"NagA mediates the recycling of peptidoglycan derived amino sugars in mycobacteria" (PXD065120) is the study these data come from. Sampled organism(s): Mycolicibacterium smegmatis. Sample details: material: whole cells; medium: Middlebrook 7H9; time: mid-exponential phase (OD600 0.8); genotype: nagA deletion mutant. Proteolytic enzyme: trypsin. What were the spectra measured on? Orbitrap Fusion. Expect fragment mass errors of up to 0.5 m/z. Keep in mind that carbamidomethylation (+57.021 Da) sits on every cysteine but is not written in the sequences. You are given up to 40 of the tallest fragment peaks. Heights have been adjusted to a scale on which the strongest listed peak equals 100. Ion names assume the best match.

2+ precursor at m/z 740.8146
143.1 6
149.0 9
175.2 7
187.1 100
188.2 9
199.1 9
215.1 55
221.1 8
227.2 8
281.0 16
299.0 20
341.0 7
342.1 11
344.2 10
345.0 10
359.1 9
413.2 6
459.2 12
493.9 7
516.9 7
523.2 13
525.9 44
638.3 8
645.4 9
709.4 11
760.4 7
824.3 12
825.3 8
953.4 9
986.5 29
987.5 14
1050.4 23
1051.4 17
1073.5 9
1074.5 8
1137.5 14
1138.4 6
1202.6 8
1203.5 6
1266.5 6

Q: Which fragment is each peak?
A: 175.2 = y1, 523.2 = y4, 638.3 = y5, 709.4 = y6, 824.3 = y7, 953.4 = y8, 1050.4 = y9, 525.9 = y9++, 1137.5 = y10, 1266.5 = y11, 215.1 = b2, 344.2 = b3, 516.9 = y9-H2O++, 413.2 = b4-H2O, 187.1 = a2, 1051.4 = y9 M+1, 1138.4 = y10 M+1

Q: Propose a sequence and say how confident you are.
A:
* TLESPEDADSM[Oxidation]NR | confident, 99%

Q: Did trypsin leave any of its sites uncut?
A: No missed cleavages.

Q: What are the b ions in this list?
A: b2 and b3.